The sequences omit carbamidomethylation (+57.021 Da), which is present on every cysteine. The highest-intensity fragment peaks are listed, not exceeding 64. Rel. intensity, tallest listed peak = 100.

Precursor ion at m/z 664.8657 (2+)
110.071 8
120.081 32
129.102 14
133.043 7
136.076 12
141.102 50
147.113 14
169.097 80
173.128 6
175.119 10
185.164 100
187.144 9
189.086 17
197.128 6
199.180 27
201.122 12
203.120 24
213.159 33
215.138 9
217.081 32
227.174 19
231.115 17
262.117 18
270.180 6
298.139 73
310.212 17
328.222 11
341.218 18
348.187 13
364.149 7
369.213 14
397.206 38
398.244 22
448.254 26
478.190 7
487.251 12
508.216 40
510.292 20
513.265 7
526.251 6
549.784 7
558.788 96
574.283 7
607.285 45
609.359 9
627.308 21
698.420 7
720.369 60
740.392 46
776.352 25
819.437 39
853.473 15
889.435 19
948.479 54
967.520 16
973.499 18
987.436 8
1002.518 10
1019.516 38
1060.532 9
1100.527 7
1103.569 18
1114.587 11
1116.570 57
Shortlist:
1. VIPAEVLVCGGSK, 0.99
PTMs: only the fixed ones
Intensity explained: 59%
Bond coverage: 9 of 12
Observed mass: 1327.717 Da
Fragment assignments: 147.113 = y(1), 348.187 = y(4), 508.216 = y(5), 607.285 = y(6), 720.369 = y(7), 819.437 = y(8), 948.479 = y(9), 1019.516 = y(10), 1116.570 = y(11), 558.788 = y(11)^2, 213.159 = b(2), 310.212 = b(3), 510.292 = b(5), 609.359 = b(6), 129.102 = y(1)-18, 549.784 = y(11)-18^2, 185.164 = a(2), 141.102 = internal PA-28, 169.097 = internal PA, 298.139 = internal PAE, 397.206 = internal PAEV, 133.043 = imm. C(cam)

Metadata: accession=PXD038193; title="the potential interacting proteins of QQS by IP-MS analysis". The biological source of the sample is Arabidopsis thaliana. Experimental condition: material: anthers; time: flower stage 12-15; genotype: QQS overexpression (35S:QQS-GFP); extract: anti-GFP immunoprecipitation. Enzyme: trypsin. For these measurements the instrument was LTQ and fragmentation was done by HCD.